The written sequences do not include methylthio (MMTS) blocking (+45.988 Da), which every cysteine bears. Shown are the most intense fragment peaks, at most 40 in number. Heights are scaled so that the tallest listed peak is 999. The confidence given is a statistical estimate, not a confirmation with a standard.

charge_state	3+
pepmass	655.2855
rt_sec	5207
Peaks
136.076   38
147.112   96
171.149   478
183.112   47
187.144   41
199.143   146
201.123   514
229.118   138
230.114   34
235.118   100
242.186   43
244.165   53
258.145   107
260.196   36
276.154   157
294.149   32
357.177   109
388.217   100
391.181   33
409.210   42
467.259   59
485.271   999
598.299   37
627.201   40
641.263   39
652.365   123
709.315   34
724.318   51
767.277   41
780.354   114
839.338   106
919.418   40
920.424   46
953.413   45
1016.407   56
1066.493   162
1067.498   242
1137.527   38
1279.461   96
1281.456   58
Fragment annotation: 147.112 [y1], 201.123 [a2], 229.118 [b2], 258.145 [y2-18], 276.154 [y2], 357.177 [b3], 391.181 [y3], 724.318 [y6], 839.338 [y7]
Likeliest peptide: DLQQNM(+15.99)EHIDDAFDEK
Conf.: probable
PTMs: oxidation on M6; Molecular formula: C81H122N22O33S; Mass error: +4.1 ppm; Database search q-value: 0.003; Protein: Bud site selection protein 4 (BUD4, P47136); Position in protein: 330-345; Taxon: Saccharomyces cerevisiae

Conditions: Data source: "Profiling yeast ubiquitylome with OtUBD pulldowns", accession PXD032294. Sample organism: Saccharomyces cerevisiae. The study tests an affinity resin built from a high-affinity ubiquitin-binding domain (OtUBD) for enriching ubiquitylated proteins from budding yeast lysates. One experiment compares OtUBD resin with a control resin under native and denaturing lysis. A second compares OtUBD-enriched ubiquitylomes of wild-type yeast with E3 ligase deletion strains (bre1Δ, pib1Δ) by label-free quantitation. The proteins underwent trypsin digestion. Data acquired on Q Exactive.